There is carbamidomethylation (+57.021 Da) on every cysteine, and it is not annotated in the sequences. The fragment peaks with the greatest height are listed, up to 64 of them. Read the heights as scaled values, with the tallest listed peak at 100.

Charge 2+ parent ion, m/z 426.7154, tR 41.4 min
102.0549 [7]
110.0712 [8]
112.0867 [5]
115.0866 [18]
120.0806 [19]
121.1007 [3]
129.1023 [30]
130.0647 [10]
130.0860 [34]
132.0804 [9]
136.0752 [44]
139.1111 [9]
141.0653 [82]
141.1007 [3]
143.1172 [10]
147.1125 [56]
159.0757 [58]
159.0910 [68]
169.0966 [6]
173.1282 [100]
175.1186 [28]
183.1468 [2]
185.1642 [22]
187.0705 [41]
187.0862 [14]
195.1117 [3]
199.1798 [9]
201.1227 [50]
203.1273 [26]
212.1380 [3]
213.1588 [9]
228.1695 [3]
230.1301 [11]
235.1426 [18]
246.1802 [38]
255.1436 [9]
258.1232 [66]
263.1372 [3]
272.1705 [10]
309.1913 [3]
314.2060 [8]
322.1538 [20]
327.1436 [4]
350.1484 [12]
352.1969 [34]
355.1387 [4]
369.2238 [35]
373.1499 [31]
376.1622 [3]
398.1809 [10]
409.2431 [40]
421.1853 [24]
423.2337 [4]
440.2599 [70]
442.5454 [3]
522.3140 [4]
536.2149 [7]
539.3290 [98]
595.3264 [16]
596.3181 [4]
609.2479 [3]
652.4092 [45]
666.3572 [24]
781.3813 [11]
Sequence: ADAWYVK
Estimated confidence: confident
Molecular formula: C41H57N9O11
Theoretical neutral mass: 851.4178 Da
Precursor error: -1.8 ppm
Share of listed intensity explained: 36%
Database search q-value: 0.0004
Protein match: Tetratricopeptide repeat protein (HMPREF9195_01450, A0AA87TER6)
Protein positions: 260-266
Precursor neutral mass: 851.416 Da
Interpreted peaks: 129.1023 is y1-18; 130.0860 is y1-17; 136.0752 is Imm-Y; 147.1125 is y1; 159.0757 is a2; 159.0910 is Imm-W; 187.0705 is b2; 228.1695 is y2-18; 246.1802 is y2; 373.1499 is int. DAW; 409.2431 is y3; 421.1853 is int. AWY; 536.2149 is int. DAWY; 595.3264 is y4; 666.3572 is y5; 781.3813 is y6
Further peaks fit a co-eluting peptide: SLIVAPPR, charge 2, m/z 426.77; its peaks: 175.1186 is y1; 201.1227 is b2; 272.1705 is y2; 314.2060 is b3; 369.2238 is y3; 440.2599 is y4; 539.3290 is y5; 652.4092 is y6

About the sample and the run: The sample: material: cell pellet. Digestion was done with trypsin. Instrument used: Q Exactive.